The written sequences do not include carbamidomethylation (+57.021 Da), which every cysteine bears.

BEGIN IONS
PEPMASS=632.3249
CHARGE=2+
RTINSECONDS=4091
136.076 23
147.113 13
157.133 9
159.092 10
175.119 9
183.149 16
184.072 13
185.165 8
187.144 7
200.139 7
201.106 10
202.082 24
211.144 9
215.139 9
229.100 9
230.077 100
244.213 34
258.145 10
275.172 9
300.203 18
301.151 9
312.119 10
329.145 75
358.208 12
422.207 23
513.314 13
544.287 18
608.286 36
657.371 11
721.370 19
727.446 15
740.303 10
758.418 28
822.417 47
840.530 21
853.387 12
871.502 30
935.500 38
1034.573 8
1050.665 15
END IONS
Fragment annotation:
ion	m/z
y1 +K	147.113
y2 +Q	275.172
y3 +M(+15.99)	422.207
y4 +W	608.286
y5 +L	721.370
y6 +T	822.417
y7 +L	935.500
y8 +V	1034.573
b2 +ND	230.077
b3 +V	329.145
y2-NH3	258.145
y3-CH4SO	358.208
y4-CH4SO	544.287
y5-CH4SO	657.371
y6-CH4SO	758.418
y7-CH4SO	871.502
b3-NH3	312.119
a2	202.082
a3	301.151
int LT-CO	187.144
int LT	215.139
immonium W	159.092
Shortlist: {"NDVLTLWM(+15.99)QK": "99%"}
Modifications: oxidation on M8
Chemical formula: C56H90N14O17S
Intensity explained: 68%
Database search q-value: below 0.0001
Protein match: phosphatidylinositol 3-kinase (EHI_095130, C4M4S6)
Location: 931-940
Species: Entamoeba histolytica
Observed mass: 1262.635 Da

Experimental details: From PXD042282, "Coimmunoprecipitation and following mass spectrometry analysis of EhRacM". Biological source: Entamoeba histolytica HM-1:IMSS. Sample conditions: strain: HM-1:IMSS; material: trophozoites; genotype: empty vector (pEhEx-HA mock); treatment: DSP crosslinking; medium: BIS medium; extract: anti-HA co-immunoprecipitation eluate. The peptides come from proteins digested with trypsin. The mass spectrometer was Orbitrap Fusion Lumos.